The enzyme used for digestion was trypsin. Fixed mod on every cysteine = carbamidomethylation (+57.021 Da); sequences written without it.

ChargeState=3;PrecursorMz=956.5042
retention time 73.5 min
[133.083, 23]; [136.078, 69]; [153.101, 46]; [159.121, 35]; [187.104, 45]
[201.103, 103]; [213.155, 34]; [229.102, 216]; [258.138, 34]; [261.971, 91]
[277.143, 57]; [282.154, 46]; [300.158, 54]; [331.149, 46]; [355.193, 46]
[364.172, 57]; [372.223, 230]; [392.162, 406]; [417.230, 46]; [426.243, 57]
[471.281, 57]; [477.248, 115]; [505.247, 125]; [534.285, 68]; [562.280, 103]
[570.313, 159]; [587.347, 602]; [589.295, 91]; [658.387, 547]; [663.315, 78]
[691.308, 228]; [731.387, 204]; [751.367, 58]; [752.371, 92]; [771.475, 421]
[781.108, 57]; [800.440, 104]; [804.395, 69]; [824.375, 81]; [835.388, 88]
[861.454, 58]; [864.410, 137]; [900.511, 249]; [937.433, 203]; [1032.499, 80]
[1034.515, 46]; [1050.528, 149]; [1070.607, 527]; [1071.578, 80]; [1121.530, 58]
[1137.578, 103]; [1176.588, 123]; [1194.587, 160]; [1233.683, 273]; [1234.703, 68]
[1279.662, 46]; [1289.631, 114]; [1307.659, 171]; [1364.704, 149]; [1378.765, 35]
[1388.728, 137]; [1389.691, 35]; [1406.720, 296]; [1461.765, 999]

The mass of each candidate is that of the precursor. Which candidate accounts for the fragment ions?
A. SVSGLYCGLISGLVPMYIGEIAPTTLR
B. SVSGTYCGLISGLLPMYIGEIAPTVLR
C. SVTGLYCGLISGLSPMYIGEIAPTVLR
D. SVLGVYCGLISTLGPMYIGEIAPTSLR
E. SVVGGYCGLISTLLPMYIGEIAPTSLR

It is A, SVSGLYCGLISGLVPMYIGEIAPTTLR. The number of matched b and y ions is 16 for A, 0 for B, 0 for C, 0 for D and 2 for E.

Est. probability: 0.99
Fragment annotation: 1461.765 y13, 587.347 y5, 658.387 y6, 1070.607 y10, 771.475 y7, 392.162 int(PMY), 1406.720 b14, 1233.683 y11, 900.511 y8, 372.223 y3-NH3, 691.308 int(PMYIGE), 229.102 int(PM), 731.387 y13^2, 937.433 b9, 1307.659 b13, 1194.587 b12, 1364.704 y12, 1050.528 b10, 1388.728 b14-H2O, 505.247 int(PMYI), 1176.588 b12-H2O, 1289.631 b13-H2O, 1137.578 b11, 201.103 int(PM-CO), 589.295 b6-H2O, 824.375 b8, 1032.499 b10-H2O, 136.078 imm(Y), 426.243 b5-H2O, 1279.662 a13